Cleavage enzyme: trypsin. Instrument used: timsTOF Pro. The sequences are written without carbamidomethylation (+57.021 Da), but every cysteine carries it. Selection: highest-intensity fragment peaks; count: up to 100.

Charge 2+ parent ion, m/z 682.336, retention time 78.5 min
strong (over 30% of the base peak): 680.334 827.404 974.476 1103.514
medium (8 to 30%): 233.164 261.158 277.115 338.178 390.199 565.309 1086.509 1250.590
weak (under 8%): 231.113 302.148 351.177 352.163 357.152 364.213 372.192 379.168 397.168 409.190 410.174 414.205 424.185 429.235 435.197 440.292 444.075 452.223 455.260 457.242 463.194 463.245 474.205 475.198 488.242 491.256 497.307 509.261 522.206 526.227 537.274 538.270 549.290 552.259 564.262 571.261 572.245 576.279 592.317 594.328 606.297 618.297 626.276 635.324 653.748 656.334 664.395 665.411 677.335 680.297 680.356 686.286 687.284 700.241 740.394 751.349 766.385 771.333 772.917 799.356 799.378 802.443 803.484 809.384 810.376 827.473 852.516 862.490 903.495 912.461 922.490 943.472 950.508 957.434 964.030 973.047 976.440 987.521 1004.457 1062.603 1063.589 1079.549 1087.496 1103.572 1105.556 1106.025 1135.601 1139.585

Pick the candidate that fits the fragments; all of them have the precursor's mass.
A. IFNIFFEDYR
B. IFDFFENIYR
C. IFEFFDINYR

IFEFFDINYR, option C. Looking at matched b and y ions, we get 5 for A, 7 for B and 15 for C.

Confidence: firm
Explained peaks: 233.16 -> a2, 261.16 -> b2, 338.18 -> y2, 372.19 -> b3-H2O, 390.20 -> b3, 414.21 -> y6(2+), 424.19 -> int FEF, 435.20 -> y3-NH3, 452.22 -> y3, 537.27 -> b4, 552.26 -> y8(2+), 565.31 -> y4, 680.33 -> y5, 799.36 -> b6, 809.38 -> y6-H2O, 810.38 -> y6-NH3, 827.40 -> y6, 912.46 -> b7, 957.43 -> y7-NH3, 974.48 -> y7, 1103.51 -> y8, 1250.59 -> y9